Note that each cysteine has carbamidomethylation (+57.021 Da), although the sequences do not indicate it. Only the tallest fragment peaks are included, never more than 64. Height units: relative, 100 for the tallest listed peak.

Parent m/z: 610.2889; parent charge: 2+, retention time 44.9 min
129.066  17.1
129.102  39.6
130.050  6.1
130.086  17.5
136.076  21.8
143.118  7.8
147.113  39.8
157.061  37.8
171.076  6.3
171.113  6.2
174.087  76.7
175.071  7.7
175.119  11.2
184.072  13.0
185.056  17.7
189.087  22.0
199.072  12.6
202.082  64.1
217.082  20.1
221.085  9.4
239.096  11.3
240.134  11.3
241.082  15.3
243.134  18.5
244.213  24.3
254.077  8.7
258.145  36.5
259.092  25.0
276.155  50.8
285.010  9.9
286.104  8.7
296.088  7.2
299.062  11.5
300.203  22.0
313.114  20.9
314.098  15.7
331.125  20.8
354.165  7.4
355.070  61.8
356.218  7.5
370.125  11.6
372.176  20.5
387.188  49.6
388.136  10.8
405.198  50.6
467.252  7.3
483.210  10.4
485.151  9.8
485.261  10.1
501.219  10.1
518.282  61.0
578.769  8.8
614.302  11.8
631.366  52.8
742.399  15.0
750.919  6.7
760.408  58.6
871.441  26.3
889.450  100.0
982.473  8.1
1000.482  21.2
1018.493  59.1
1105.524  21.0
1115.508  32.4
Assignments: 147.113: y_1+ | 276.155: y_2+ | 405.198: y_3+ | 518.282: y_4+ | 631.366: y_5+ | 760.408: y_6+ | 889.450: y_7+ | 1018.493: y_8+ | 1105.524: y_9+ | 202.082: b_2+ | 331.125: b_3+ | 129.102: y_1-H2O+ | 130.086: y_1-NH3+ | 258.145: y_2-H2O+ | 387.188: y_3-H2O+ | 742.399: y_6-H2O+ | 871.441: y_7-H2O+ | 1000.482: y_8-H2O+ | 184.072: b_2-H2O+ | 185.056: b_2-NH3+ | 313.114: b_3-H2O+ | 314.098: b_3-NH3+ | 174.087: a_2+ | 189.087: SE-CO internal | 199.072: SE-H2O internal | 217.082: SE internal | 241.082: EE-H2O internal | 243.134: EL internal | 259.092: EE internal | 354.165: EEL-H2O internal | 356.218: ELL internal | 370.125: EEE-H2O internal | 372.176: EEL internal | 388.136: EEE internal | 485.261: EELL internal | 501.219: EEEL internal
Top hit: NSEEELLEEK (confident, 99%)
Mods: none | Calculated monoisotopic mass: 1218.5616 Da | Precursor mass error: +1.4 ppm | Backbone bonds with an ion: 9 of 9 | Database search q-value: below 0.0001 | Source protein: Malate dehydrogenase (EHI_030810, A0A8U0WPY4) | Residues: 329-338 | Organism: Entamoeba histolytica | Neutral mass: 1218.563 Da

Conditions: The sample was taken from Entamoeba histolytica HM-1:IMSS. Recorded for this sample: strain: HM-1:IMSS; material: trophozoites; genotype: HA-EhRacM overexpression; treatment: DSP crosslinking; medium: BIS medium; extract: anti-HA co-immunoprecipitation eluate. The digest was prepared with trypsin. What were the spectra measured on? Orbitrap Fusion Lumos.